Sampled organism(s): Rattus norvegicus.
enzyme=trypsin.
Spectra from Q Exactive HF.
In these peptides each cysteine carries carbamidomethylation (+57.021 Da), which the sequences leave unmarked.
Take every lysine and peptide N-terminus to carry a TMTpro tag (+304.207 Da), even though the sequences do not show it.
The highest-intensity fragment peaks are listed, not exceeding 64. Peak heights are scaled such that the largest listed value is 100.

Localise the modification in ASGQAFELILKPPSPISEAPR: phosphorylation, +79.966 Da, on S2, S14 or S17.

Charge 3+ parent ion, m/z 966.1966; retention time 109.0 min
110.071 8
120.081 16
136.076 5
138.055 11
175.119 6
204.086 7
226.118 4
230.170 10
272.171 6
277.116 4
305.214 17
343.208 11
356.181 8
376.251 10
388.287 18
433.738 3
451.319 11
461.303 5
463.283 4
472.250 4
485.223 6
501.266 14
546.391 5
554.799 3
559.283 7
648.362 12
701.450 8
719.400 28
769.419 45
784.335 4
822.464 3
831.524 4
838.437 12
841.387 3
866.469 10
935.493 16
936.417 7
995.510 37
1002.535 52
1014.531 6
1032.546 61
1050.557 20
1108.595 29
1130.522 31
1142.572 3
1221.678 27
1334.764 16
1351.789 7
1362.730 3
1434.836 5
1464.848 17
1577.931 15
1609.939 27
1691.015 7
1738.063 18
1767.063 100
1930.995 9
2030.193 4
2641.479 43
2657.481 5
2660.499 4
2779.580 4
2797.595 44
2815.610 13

Take y5 at 559.283 and y7 at 769.419: this evidence fits S14 and not S17. The assignment to S14 agrees with b7 at 995.510, y10 at 1130.522 and b11 at 1767.063, while the assignment to S2 does not. Result: site S14, ASGQAFELILKPPS(ph)PISEAPR.

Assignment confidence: 99%
Fragment matches:
F immonium 120.081
y1 175.119
y2 272.171
FE internal 277.116
intact tag 305.214
y3 343.208
b1 376.251
b2 463.283
y4 472.250
LK internal 546.391
y5 559.283
b4 648.362
b5 719.400
y7 769.419
y8-H3PO4 838.437
b6 866.469
y9-H3PO4 935.493
y8 936.417
b7 995.510
y10-H3PO4 1032.546
b8 1108.595
y10 1130.522
b9 1221.678
b10 1334.764
y11-H3PO4 1464.848
y12-H3PO4 1577.931
y13-H3PO4 1691.015
b11 1767.063
b14-H3PO4 2030.193